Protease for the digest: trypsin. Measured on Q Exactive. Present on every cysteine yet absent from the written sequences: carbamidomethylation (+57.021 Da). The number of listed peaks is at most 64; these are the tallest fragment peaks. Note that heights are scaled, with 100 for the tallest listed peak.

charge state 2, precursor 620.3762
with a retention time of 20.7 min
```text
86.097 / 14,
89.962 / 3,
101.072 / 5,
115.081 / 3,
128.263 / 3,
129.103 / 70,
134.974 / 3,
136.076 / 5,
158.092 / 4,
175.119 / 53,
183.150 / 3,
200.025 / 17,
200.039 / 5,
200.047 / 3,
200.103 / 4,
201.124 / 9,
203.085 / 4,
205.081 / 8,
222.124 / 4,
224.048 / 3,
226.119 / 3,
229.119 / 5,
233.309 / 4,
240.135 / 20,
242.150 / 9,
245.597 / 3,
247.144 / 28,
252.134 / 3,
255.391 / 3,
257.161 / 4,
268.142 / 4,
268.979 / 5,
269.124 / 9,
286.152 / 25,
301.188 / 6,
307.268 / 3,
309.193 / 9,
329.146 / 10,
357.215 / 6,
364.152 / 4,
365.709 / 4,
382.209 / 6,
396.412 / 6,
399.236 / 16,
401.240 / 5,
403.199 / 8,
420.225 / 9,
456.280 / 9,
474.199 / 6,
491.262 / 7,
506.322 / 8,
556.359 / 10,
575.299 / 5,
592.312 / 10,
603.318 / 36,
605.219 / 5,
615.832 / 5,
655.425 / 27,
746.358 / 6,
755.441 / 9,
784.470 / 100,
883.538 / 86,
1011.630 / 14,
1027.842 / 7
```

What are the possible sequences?
1. VEKVEVVRPGK - 0.99

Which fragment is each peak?
| m/z | ion |
|---|---|
| 129.103 | y1-H2O |
| 201.124 | a2 |
| 229.119 | b2 |
| 301.188 | y3 |
| 357.215 | b3 |
| 456.280 | b4 |
| 506.322 | y9++ |
| 556.359 | y5 |
| 655.425 | y6 |
| 784.470 | y7 |
| 883.538 | y8 |
| 1011.630 | y9 |

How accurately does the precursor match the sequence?
Theory gives m/z 620.3746; the error is then +2.6 ppm.

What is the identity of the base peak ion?
That's y7 at m/z 784.470, in other words the last 7 residues (EVVRPGK), charge 1+.

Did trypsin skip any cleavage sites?
No cut occurred after K3, so the count is 1.